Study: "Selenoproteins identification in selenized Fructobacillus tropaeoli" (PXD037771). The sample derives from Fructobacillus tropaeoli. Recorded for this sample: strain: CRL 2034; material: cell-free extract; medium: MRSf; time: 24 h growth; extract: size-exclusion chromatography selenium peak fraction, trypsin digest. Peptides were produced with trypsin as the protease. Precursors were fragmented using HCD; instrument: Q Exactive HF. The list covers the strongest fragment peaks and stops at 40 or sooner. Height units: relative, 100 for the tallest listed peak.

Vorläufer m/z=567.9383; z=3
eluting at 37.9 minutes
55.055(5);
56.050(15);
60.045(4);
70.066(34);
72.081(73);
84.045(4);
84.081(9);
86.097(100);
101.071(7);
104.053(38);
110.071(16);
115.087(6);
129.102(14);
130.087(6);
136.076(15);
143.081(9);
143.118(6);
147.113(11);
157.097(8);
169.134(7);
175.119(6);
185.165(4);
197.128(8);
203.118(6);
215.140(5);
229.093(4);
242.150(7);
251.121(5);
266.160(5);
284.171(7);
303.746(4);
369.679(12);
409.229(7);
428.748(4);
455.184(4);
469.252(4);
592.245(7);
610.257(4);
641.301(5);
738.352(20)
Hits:
  VGGNYAASMLPGDNAHK	probable, 90%
Modified residues: none; Elemental formula: C72H112N22O24S; Calculated mass: 1700.7941 Da; Precursor error: -0.6 ppm; Cleavages seen: 6 of 16; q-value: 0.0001
Annotation:
m/z 60.045: immonium S
m/z 70.066: immonium P
m/z 72.081: immonium V
m/z 84.081: immonium K-NH3
m/z 86.097: immonium L/I
m/z 104.053: immonium M
m/z 110.071: immonium H
m/z 115.087: internal-AA-CO
m/z 129.102: a2
m/z 130.087: y1-NH3
m/z 136.076: immonium Y
m/z 143.081: internal-AA
m/z 147.113: y1
m/z 157.097: b2
m/z 229.093: internal-GGN
m/z 266.160: y2-H2O
m/z 284.171: y2
m/z 369.679: y7^2
m/z 469.252: y4
m/z 592.245: internal-PGDNAH
m/z 641.301: y6
m/z 738.352: y7